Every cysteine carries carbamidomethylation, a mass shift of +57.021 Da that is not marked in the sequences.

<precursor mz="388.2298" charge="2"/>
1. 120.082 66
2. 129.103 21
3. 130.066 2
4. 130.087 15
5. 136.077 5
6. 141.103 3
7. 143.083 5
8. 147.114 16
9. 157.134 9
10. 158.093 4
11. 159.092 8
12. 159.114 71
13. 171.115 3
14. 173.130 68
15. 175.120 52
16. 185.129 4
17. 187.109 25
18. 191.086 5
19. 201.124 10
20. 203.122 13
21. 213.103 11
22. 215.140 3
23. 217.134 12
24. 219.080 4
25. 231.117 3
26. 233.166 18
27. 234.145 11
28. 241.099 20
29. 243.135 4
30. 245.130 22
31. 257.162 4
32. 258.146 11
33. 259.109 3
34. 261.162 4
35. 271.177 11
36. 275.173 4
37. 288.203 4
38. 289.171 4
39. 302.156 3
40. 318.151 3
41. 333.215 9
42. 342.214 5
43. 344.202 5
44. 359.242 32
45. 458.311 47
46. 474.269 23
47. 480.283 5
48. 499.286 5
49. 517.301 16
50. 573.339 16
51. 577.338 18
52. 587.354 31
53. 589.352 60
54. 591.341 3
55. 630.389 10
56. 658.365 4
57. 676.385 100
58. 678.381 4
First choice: VSMVAIR
Probability correct: 0.99
Calculated mass: 774.4422 Da; Backbone bonds with an ion: 6 of 6; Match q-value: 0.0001
Peak annotations:
1. 120.082 66 [?]
2. 129.103 21 [?]
3. 130.066 2 [?]
4. 130.087 15 [?]
5. 136.077 5 [?]
6. 141.103 3 [?]
7. 143.083 5 [?]
8. 147.114 16 [?]
9. 157.134 9 [internal AI-CO]
10. 158.093 4 [y1-NH3]
11. 159.092 8 [?]
12. 159.114 71 [a2]
13. 171.115 3 [internal VA]
14. 173.130 68 [?]
15. 175.120 52 [y1]
16. 185.129 4 [internal AI]
17. 187.109 25 [b2]
18. 191.086 5 [internal SM-CO]
19. 201.124 10 [?]
20. 203.122 13 [internal MV-CO]
21. 213.103 11 [?]
22. 215.140 3 [?]
23. 217.134 12 [?]
24. 219.080 4 [internal SM]
25. 231.117 3 [internal MV]
26. 233.166 18 [?]
27. 234.145 11 [?]
28. 241.099 20 [?]
29. 243.135 4 [?]
30. 245.130 22 [?]
31. 257.162 4 [?]
32. 258.146 11 [?]
33. 259.109 3 [?]
34. 261.162 4 [?]
35. 271.177 11 [y2-NH3]
36. 275.173 4 [?]
37. 288.203 4 [y2]
38. 289.171 4 [?]
39. 302.156 3 [internal MVA]
40. 318.151 3 [b3]
41. 333.215 9 [?]
42. 342.214 5 [y3-NH3]
43. 344.202 5 [?]
44. 359.242 32 [y3]
45. 458.311 47 [y4]
46. 474.269 23 [?]
47. 480.283 5 [?]
48. 499.286 5 [?]
49. 517.301 16 [?]
50. 573.339 16 [?]
51. 577.338 18 [?]
52. 587.354 31 [?]
53. 589.352 60 [y5]
54. 591.341 3 [?]
55. 630.389 10 [?]
56. 658.365 4 [?]
57. 676.385 100 [y6]
58. 678.381 4 [?]

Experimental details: The sample comes from Arabidopsis thaliana. Sample details: strain: Col-0; genotype: wild type; material: seedlings (cotyledons); treatment: lincomycin; time: 6 days after sowing; extract: soluble protein fraction. The proteins were cleaved with trypsin. The mass spectrometer used for acquisition was Q Exactive.